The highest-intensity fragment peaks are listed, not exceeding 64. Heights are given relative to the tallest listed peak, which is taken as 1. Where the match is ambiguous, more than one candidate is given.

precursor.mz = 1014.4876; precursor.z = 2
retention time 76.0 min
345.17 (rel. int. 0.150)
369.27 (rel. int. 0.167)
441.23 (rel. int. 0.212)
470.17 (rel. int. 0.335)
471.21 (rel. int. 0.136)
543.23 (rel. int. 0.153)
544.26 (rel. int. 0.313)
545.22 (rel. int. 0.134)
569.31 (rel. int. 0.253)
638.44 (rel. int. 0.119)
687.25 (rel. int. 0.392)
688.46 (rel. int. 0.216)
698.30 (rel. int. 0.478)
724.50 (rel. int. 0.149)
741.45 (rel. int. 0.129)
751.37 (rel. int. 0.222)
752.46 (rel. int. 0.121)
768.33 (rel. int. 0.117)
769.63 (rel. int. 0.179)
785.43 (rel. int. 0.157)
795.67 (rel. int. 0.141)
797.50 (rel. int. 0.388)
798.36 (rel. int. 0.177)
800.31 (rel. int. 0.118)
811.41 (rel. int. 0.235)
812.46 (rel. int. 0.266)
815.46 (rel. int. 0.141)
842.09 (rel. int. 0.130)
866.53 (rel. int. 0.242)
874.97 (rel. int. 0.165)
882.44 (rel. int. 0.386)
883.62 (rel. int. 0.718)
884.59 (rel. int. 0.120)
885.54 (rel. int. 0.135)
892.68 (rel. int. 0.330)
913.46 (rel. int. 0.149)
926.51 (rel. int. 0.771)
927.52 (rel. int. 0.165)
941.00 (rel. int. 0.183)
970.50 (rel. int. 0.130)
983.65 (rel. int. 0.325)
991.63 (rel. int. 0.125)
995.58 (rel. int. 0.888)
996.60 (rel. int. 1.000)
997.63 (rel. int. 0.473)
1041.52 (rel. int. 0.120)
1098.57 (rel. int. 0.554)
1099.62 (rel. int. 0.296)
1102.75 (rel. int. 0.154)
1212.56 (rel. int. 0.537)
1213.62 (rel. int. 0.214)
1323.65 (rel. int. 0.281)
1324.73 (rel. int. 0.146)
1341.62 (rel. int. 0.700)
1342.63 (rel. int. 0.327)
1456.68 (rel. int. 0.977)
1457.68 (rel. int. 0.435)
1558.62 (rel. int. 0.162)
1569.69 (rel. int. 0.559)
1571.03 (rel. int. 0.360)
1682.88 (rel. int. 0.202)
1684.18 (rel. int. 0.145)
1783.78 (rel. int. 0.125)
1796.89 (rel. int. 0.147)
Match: FPTIIDENGDEVEVTHGR (very high)
Modified residues: none
Formula: C87H134N24O32
Calculated monoisotopic mass: 2026.9596 Da
Precursor mass error: +0.5 ppm
Intensity explained: 56%
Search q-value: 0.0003
Species: Thermaerobacillus caldiproteolyticus
Observed mass: 2026.961 Da
Order taken from the database: G17-R18
Assigned peaks:
345.17 (rel. int. 0.150) "?"
369.27 (rel. int. 0.167) "y3"
441.23 (rel. int. 0.212) "b4-H2O"
470.17 (rel. int. 0.335) "y4"
471.21 (rel. int. 0.136) "y4 isotope"
543.23 (rel. int. 0.153) "?"
544.26 (rel. int. 0.313) "a5"
545.22 (rel. int. 0.134) "?"
569.31 (rel. int. 0.253) "y5"
638.44 (rel. int. 0.119) "?"
687.25 (rel. int. 0.392) "b6"
688.46 (rel. int. 0.216) "?"
698.30 (rel. int. 0.478) "y6"
724.50 (rel. int. 0.149) "?"
741.45 (rel. int. 0.129) "?"
751.37 (rel. int. 0.222) "?"
752.46 (rel. int. 0.121) "?"
768.33 (rel. int. 0.117) "?"
769.63 (rel. int. 0.179) "?"
785.43 (rel. int. 0.157) "y14 2+"
795.67 (rel. int. 0.141) "?"
797.50 (rel. int. 0.388) "y7"
798.36 (rel. int. 0.177) "?"
800.31 (rel. int. 0.118) "?"
811.41 (rel. int. 0.235) "?"
812.46 (rel. int. 0.266) "?"
815.46 (rel. int. 0.141) "?"
842.09 (rel. int. 0.130) "y15 2+"
866.53 (rel. int. 0.242) "?"
874.97 (rel. int. 0.165) "?"
882.44 (rel. int. 0.386) "?"
883.62 (rel. int. 0.718) "?"
884.59 (rel. int. 0.120) "?"
885.54 (rel. int. 0.135) "?"
892.68 (rel. int. 0.330) "y16 2+"
913.46 (rel. int. 0.149) "b8-NH3"
926.51 (rel. int. 0.771) "y8"
927.52 (rel. int. 0.165) "y8 isotope"
941.00 (rel. int. 0.183) "y17 2+"
970.50 (rel. int. 0.130) "b9-NH3"
983.65 (rel. int. 0.325) "?"
991.63 (rel. int. 0.125) "?"
995.58 (rel. int. 0.888) "?"
996.60 (rel. int. 1.000) "?"
997.63 (rel. int. 0.473) "?"
1041.52 (rel. int. 0.120) "y9"
1098.57 (rel. int. 0.554) "y10"
1099.62 (rel. int. 0.296) "y10 isotope"
1102.75 (rel. int. 0.154) "?"
1212.56 (rel. int. 0.537) "y11"
1213.62 (rel. int. 0.214) "?"
1323.65 (rel. int. 0.281) "y12-H2O"
1324.73 (rel. int. 0.146) "y12-H2O isotope"
1341.62 (rel. int. 0.700) "y12"
1342.63 (rel. int. 0.327) "y12 isotope"
1456.68 (rel. int. 0.977) "y13"
1457.68 (rel. int. 0.435) "y13 isotope"
1558.62 (rel. int. 0.162) "b14"
1569.69 (rel. int. 0.559) "y14"
1571.03 (rel. int. 0.360) "?"
1682.88 (rel. int. 0.202) "y15"
1684.18 (rel. int. 0.145) "?"
1783.78 (rel. int. 0.125) "y16"
1796.89 (rel. int. 0.147) "b16"

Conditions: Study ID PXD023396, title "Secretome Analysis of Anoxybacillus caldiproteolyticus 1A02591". Sampled organism(s): Thermaerobacillus caldiproteolyticus. Secreted proteases of a thermophilic deep-sea hydrothermal vent bacterium were surveyed to understand its role in organic nitrogen degradation. The strain was grown in casein medium and the culture supernatant proteome was analysed in a single run. Sample details: strain: 1A02591; material: culture supernatant (secretome); medium: casein medium (0.3% casein, 0.2% yeast extract, artificial seawater, pH 7.5); time: 12 h growth at 55°C; extract: TCA/acetone precipitated proteins, trypsin digest; genome: JAEILW000000000. The peptides result from digestion with trypsin. Acquisition: CID on LTQ Orbitrap Elite. Fragment tolerance: 0.5 m/z.